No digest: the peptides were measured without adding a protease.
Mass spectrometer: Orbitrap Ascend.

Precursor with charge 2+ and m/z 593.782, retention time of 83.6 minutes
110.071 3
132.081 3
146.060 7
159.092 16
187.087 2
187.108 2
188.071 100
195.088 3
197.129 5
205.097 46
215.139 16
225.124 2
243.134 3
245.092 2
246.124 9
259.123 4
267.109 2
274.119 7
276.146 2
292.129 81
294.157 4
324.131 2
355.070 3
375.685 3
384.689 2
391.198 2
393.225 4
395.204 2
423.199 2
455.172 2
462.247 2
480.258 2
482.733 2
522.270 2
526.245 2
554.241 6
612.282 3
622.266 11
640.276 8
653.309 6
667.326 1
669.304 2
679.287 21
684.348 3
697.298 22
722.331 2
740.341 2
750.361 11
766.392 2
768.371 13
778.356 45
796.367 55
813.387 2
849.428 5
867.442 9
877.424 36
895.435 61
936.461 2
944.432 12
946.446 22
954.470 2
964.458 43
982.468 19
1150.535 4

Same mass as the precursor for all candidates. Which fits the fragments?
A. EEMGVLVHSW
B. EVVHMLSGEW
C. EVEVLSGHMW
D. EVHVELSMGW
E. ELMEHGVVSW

ELMEHGVVSW, option E. Matching b and y ions: 4 for A, 3 for B, 2 for C, 3 for D and 12 for E.

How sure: confident
Explained peaks:
  110.07 immonium H
  159.09 immonium W
  187.09 y1-18
  187.11 int VS
  195.09 int HG
  205.10 y1
  215.14 a2
  225.12 b2-18
  243.13 b2
  267.11 int EH
  274.12 y2-18
  292.13 y2
  294.16 int HGV
  324.13 int EHG
  391.20 y3
  393.23 int HGVV
  423.20 int EHGV
  455.17 int MEHG
  482.73 b9-18^2
  612.28 a5
  622.27 b5-18
  640.28 b5
  669.30 a6
  679.29 b6-18
  684.35 y6
  697.30 b6
  768.37 a7
  778.36 b7-18
  796.37 b7
  813.39 y7
  867.44 a8
  877.42 b8-18
  895.44 b8
  944.43 y8
  954.47 a9
  964.46 b9-18
  982.47 b9